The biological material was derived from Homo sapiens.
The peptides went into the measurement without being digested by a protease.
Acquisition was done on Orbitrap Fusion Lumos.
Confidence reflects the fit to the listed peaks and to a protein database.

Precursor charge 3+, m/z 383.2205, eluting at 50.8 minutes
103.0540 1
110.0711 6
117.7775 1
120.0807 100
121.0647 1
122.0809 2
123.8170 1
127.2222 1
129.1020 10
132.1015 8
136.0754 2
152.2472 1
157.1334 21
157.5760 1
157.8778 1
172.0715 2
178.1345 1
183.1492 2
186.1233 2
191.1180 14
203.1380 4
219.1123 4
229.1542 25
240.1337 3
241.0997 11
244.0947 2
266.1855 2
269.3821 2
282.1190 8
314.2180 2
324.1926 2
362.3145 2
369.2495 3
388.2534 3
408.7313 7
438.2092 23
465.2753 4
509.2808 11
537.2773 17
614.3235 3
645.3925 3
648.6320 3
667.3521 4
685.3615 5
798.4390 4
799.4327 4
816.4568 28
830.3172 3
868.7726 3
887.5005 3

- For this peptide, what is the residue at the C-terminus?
  Leucine or isoleucine, i.e. L/I.

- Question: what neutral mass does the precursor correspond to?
  Evaluating 3 × (m/z − 1.00728) gives 1146.640 Da.

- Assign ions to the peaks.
  132.1015: y1 +L
203.1380: y2 +A
388.2534: y4 +GK
645.3925: y6 +EK
816.4568: y8 +GN
408.7313: y8²⁺
465.2753: y9²⁺ +L
219.1123: b2 +FA
798.4390: y8-H2O
799.4327: y8-NH3
191.1180: a2
172.0715: int GN
186.1233: int KG
314.2180: int KGK
120.0807: Imm-F

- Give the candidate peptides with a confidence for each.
  FALGNEKGKAL - confident, 99%

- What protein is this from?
  U3 small nucleolar RNA-associated protein 18 homolog (UTP18, Q9Y5J1), residues 536 to 546.

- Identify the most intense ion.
  The peak at m/z 120.0807 is the ion Imm-F, which here means the immonium ion of phenylalanine.

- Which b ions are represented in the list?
  b2.

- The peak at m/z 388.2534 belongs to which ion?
  For m/z 388.2534, the assignment is y4: the last 4 residues (GKAL), charge 1+.